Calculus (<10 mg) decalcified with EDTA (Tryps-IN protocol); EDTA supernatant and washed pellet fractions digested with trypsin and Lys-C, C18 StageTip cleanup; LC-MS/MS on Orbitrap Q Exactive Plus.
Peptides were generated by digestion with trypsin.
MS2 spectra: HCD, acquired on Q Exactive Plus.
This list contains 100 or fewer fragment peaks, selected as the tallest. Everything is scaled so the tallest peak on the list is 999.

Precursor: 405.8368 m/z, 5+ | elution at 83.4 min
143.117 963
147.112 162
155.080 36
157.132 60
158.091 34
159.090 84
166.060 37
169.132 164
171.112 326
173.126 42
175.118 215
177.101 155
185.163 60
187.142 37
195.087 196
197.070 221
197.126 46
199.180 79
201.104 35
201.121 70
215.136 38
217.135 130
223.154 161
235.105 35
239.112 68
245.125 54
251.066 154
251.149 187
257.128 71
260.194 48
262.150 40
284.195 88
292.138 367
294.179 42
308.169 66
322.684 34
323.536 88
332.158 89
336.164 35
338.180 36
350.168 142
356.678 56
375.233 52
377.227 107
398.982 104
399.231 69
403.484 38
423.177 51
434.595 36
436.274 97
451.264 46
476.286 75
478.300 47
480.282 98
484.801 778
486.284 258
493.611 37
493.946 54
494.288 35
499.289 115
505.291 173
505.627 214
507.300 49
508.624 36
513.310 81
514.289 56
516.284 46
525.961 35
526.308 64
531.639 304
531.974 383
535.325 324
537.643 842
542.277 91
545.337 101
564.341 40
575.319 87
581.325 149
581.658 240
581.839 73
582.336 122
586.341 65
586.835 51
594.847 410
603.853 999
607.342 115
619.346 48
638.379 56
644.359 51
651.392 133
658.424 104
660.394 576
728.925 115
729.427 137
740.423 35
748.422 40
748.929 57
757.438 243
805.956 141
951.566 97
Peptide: IGIMPGHIHTPGRIGIISR [near certain]
Modified residues: none
Molecular formula: C90H153N29O22S
Calculated monoisotopic mass: 2024.1466 Da
Precursor error: +0.5 ppm
Cleavages seen: 15 of 18
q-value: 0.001
Fragment annotation:
m/z 143.117: a2
m/z 155.080: internal-PG
m/z 158.091: y1-NH3
m/z 171.112: b2
m/z 173.126: internal-IS-CO
m/z 175.118: y1
m/z 195.087: internal-GH
m/z 201.121: internal-IS
m/z 223.154: internal-HI-CO
m/z 239.112: internal-HT
m/z 245.125: y2-NH3
m/z 251.149: internal-HI
m/z 262.150: y2
m/z 284.195: b3
m/z 292.138: internal-PGH
m/z 308.169: internal-GHI
m/z 323.536: y9+++
m/z 336.164: internal-HTP
m/z 375.233: y3
m/z 423.177: internal-MPGH
m/z 436.274: y8++
m/z 476.286: y9-NH3++
m/z 484.801: y9++
m/z 486.284: y13+++
m/z 505.291: y14+++
m/z 505.627: y14+++ isotope
m/z 535.325: y10++
m/z 537.643: y15+++
m/z 542.277: internal-PGHIH
m/z 545.337: y5
m/z 581.325: y16+++
m/z 581.658: y16+++ isotope
m/z 594.847: y11-H2O++
m/z 603.853: y11++
m/z 651.392: y12-H2O++
m/z 658.424: y6
m/z 660.394: y12++
m/z 728.925: y13++
m/z 729.427: y13++ isotope
m/z 748.929: y14-NH3++
m/z 757.438: y14++
m/z 805.956: y15++
m/z 951.566: y9-NH3